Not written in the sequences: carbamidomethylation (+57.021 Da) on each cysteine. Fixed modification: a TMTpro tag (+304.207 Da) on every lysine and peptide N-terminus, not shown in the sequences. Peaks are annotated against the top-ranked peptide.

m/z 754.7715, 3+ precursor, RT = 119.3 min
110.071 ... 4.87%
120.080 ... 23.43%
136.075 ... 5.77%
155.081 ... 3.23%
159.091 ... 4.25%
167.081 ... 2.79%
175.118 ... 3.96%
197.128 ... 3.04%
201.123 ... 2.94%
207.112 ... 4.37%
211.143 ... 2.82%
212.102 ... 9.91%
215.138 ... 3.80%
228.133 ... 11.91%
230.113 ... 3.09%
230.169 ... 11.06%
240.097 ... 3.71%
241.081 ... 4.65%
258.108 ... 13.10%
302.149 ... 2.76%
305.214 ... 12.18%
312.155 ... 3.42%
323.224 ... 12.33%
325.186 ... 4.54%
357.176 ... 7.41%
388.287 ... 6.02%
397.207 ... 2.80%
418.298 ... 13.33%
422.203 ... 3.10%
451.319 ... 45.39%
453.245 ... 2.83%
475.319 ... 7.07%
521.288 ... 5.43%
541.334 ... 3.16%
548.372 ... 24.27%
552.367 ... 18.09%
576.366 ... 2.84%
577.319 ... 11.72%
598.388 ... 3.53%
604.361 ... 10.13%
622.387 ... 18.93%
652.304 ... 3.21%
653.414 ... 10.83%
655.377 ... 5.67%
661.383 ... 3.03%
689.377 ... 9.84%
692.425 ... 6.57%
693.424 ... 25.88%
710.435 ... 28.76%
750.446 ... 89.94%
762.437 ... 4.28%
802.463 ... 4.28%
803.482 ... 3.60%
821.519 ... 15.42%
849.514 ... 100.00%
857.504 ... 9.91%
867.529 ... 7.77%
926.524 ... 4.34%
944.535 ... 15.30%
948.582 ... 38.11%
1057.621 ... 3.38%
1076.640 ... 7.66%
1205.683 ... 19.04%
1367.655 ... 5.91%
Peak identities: 451.32 y1 | 552.37 y2 | 653.41 y3 | 710.44 y4 | 857.50 y5 | 944.54 y6 | 1057.62 y7 | 418.30 b1 | 475.32 b2 | 622.39 b3 | 693.42 b4 | 750.45 b5 | 849.51 b6 | 948.58 b7 | 1076.64 b8 | 1205.68 b9 | 692.43 y4-H2O | 926.52 y6-H2O | 821.52 a6 | 201.12 int. IS | 228.13 int. VQ | 230.11 int. QE-CO | 240.10 int. QE-H2O | 258.11 int. QE | 357.18 int. VQE | 120.08 imm(F) | 305.21 intact tag
Candidate peptides:
  LGFAGVVQEISFGTTK (near certain)
Molecular formula: C92[13C]14H170N20[15N]4O29
Mass error: +0.4 ppm
Explained intensity: 72%
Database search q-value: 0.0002
From protein: T-complex protein 1 subunit epsilon (Cct5, P80316)
Position in protein: 353-368
Species: Mus musculus

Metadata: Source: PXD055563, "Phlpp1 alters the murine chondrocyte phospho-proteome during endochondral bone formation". The sample was prepared from Mus musculus. Sample details: material: chondrocytes; extract: total protein (unenriched); fraction: 10. enzyme=trypsin. The mass spectrometer used for acquisition was Orbitrap Fusion Lumos.